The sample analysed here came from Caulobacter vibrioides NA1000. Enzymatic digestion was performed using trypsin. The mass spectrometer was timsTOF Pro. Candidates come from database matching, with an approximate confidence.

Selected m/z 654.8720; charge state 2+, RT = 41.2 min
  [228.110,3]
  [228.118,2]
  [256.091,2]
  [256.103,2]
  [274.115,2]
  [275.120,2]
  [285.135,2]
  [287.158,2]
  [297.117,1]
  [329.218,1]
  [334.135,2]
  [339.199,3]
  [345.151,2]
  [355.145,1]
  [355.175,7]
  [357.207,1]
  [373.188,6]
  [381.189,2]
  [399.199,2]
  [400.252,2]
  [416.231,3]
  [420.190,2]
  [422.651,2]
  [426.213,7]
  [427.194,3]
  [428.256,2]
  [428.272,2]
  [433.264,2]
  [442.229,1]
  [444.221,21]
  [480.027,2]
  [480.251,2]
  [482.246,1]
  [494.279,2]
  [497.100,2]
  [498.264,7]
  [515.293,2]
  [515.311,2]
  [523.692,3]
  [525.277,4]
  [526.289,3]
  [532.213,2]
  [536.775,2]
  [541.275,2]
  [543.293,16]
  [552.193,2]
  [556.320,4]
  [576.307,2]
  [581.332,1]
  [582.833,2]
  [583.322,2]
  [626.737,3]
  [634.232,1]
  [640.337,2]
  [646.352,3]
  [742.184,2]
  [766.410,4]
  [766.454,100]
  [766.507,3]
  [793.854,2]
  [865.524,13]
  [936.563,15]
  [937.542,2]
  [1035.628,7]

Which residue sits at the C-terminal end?
Residue: arginine (R).

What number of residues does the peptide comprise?
The peptide is 12 residues long.

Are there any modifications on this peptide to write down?
No modifications to list.

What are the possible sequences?
WSVAVPIQPGVR
Confidence: 99%

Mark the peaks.
766.454 (y7) | 444.221 (b4) | 543.293 (b5) | 936.563 (y9) | 865.524 (y8) | 355.175 (b3-H2O) | 1035.628 (y10) | 426.213 (b4-H2O) | 373.188 (b3) | 525.277 (b5-H2O) | 556.320 (y5) | 339.199 (internal PIQ) | 646.352 (precursor-NH3 2+) | 416.231 (a4) | 515.293 (a5) | 428.256 (y4) | 433.264 (y8 2+) | 256.103 (b2-H2O) | 274.115 (b2) | 640.337 (b6)

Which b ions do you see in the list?
b2, b3, b4, b5 and b6.

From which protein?
Lipoprotein (CCNA_01373, A0A0H3C750), residues 94 to 105.

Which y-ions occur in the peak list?
y4, y5, y7, y8, y9 and y10.

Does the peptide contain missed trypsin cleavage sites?
No.